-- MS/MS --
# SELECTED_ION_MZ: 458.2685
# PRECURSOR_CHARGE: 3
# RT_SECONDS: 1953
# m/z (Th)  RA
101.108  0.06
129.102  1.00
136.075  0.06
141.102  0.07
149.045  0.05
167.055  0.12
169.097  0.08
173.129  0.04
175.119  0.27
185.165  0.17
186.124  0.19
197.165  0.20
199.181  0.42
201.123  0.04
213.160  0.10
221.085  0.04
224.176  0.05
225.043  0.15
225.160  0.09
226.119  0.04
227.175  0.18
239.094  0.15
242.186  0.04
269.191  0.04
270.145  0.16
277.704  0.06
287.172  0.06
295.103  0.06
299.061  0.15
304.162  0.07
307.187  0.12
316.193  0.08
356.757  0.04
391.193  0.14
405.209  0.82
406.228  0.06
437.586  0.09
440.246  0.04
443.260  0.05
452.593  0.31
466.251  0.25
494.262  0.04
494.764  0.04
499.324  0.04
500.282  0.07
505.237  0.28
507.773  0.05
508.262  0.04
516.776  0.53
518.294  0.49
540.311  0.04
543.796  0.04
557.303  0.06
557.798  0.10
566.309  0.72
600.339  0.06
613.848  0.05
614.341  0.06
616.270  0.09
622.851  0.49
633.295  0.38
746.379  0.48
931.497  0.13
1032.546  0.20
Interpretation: KLVTK(cam)LQNSER (0.90)
Modifications: carbamidomethylation on K5 | Chemical formula: C58H105N19O19 | Calculated monoisotopic mass: 1371.7834 Da | Precursor error: +0.2 ppm | Matched intensity: 50% | Cleavages seen: 10 of 10 | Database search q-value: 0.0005 | Species: Homo sapiens | Observed mass: 1371.784 Da
Peak identities: a1 101.108; VT-CO internal 173.129; y1 175.119; LV-CO internal 185.165; VT internal 201.123; LV internal 213.160; b2-H2O 224.176; b2-NH3 225.160; b2 242.186; TK(cam) internal 287.172; y2 304.162; y3 391.193; precursor-NH3³⁺ 452.593; y7²⁺ 466.251; LVTK(cam) internal 499.324; y4 505.237; y8-H2O²⁺ 507.773; y8-NH3²⁺ 508.262; y8²⁺ 516.776; y9-H2O²⁺ 557.303; y9-NH3²⁺ 557.798; y9²⁺ 566.309; y10-H2O²⁺ 613.848; y10-NH3²⁺ 614.341; y5-NH3 616.270; y10²⁺ 622.851; y5 633.295; y6 746.379; y7 931.497; y8 1032.546

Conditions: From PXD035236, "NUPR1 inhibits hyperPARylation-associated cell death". The sample is from Homo sapiens. Experimental condition: strain: MiaPaCa-2; material: cell lysate immunoprecipitate; genotype: GFP-NUPR1 overexpression; treatment: control (complete DMEM); time: 24 h; extract: anti-GFP immunoprecipitation (GFP-Trap). The sample was digested using trypsin. Instrument: Q Exactive Plus; fragmentation: HCD.